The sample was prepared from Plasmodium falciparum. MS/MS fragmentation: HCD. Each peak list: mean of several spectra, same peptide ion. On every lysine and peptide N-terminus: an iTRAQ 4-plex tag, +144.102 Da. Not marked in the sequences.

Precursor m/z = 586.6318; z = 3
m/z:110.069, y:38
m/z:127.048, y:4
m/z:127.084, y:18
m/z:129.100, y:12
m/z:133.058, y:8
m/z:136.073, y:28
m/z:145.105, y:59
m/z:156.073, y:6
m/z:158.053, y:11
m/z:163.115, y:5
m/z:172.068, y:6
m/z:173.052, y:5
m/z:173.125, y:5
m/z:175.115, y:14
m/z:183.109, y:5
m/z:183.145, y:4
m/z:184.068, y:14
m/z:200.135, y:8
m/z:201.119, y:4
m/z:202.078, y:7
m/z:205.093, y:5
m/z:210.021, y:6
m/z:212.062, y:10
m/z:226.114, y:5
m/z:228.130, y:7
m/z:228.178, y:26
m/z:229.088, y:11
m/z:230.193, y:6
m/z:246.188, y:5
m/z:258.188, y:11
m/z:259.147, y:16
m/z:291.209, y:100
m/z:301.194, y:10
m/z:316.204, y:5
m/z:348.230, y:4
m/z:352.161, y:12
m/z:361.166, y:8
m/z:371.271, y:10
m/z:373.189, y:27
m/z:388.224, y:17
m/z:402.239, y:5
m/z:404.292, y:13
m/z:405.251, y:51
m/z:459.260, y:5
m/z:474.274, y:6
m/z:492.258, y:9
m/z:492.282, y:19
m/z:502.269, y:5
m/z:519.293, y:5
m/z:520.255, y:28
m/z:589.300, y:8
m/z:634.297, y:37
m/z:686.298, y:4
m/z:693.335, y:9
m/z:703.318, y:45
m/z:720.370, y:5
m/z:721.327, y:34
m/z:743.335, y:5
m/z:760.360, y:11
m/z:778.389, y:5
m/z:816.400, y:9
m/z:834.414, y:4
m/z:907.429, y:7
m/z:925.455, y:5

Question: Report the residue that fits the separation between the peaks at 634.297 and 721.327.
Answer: The interval measures 87.030 and matches serine (S), residue mass 87.032.

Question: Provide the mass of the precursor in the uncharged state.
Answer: Subtract 1.00728 from the m/z and multiply the result by 3: 1756.874 Da.

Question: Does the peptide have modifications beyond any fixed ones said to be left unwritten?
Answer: No, there is none to report.

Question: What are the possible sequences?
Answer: NNFNSIFGNNSNK
Probability: 0.99

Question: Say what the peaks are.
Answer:
145.105: whole tag
172.068: int GN
173.125: int SI-CO
183.109: int SI-H2O
184.068: int NS-H2O
201.119: int SI
202.078: int NS
205.093: int FG
229.088: int NN
259.147: b1
291.209: y1
373.189: b2
388.224: y2-NH3
405.251: y2
474.274: y3-H2O
492.258: a3
492.282: y3
520.255: b3
589.300: y4-NH3
634.297: b4
693.335: y11^2
703.318: b5-H2O
720.370: y5
721.327: b5
760.360: y6-NH3
816.400: b6-H2O
834.414: b6
907.429: y7-NH3